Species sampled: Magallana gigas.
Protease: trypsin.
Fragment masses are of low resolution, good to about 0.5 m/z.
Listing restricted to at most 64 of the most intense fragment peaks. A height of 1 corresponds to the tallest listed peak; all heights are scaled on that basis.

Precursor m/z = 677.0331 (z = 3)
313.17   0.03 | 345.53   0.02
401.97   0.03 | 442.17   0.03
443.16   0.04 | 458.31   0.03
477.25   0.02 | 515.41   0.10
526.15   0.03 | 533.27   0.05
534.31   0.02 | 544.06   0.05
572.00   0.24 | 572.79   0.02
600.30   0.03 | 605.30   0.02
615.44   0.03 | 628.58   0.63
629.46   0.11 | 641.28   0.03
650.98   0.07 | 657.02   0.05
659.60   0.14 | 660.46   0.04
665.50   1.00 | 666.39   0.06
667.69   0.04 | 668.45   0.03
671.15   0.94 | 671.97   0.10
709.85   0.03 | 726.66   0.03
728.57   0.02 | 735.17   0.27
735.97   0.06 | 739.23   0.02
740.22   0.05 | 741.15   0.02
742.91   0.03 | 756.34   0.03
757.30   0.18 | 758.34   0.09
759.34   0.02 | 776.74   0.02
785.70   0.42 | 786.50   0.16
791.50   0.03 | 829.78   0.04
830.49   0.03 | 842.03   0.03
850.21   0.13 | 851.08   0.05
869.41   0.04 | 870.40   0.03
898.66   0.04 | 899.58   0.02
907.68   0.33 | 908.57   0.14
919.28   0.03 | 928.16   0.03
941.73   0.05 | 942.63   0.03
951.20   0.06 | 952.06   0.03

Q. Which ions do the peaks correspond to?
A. [(533.27, "y4"), (515.41, "y8(2+)"), (572.00, "y9(2+) +I"), (628.58, "y10(2+) +I"), (735.17, "y12(2+) +NV"), (785.70, "y13(2+) +T"), (850.21, "y14(2+) +E"), (907.68, "y15(2+) +D"), (757.30, "b7-NH3"), (534.31, "y4 13C"), (758.34, "b7-NH3 13C")]

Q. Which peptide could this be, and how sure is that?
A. QSDETNVIINLIRPFNR
Confidence: very high